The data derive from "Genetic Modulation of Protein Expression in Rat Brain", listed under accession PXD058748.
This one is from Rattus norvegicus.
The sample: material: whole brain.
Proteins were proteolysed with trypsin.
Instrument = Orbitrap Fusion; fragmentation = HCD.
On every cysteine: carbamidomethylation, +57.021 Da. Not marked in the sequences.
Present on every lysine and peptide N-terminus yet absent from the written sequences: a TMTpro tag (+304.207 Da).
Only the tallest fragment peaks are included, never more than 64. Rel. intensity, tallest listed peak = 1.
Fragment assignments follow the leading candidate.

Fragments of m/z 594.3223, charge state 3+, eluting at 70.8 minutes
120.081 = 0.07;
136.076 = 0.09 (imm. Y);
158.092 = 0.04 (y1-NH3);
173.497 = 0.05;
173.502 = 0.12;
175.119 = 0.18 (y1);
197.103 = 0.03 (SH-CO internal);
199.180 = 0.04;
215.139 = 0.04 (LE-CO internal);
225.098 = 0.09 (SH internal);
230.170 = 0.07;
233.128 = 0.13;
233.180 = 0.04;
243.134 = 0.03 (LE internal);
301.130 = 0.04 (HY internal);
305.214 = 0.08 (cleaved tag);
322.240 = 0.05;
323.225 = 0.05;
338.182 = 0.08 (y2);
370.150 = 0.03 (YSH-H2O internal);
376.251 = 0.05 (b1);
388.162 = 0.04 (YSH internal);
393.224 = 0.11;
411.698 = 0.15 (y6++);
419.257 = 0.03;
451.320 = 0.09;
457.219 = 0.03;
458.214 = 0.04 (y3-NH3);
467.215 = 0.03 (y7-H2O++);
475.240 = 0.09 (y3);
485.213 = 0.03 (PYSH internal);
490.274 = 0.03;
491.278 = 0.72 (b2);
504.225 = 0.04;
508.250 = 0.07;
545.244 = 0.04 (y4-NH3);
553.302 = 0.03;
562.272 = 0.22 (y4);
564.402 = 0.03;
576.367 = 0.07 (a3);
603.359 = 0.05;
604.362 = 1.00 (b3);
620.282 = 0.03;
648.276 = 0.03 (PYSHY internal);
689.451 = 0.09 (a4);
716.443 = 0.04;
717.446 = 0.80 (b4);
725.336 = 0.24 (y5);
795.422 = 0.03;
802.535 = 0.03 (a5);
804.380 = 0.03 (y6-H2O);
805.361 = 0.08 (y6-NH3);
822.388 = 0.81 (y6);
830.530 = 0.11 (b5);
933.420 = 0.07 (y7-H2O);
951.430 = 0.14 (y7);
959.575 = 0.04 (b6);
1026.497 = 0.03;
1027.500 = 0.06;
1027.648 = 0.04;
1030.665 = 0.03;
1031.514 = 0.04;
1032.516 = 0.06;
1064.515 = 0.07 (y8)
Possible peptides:
#1 ADLLLEPYSHYR | 99%
Formula: C76[13C]7H126N18[15N]2O23
Precursor error: -1.7 ppm
Explained intensity: 80%
Bonds covered: 11 of 11
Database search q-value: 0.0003
Source protein: Myosin heavy chain 14 (Myh14, A0A8I6A9A3)
Protein positions: 321-332
Residues whose order the peaks leave open: none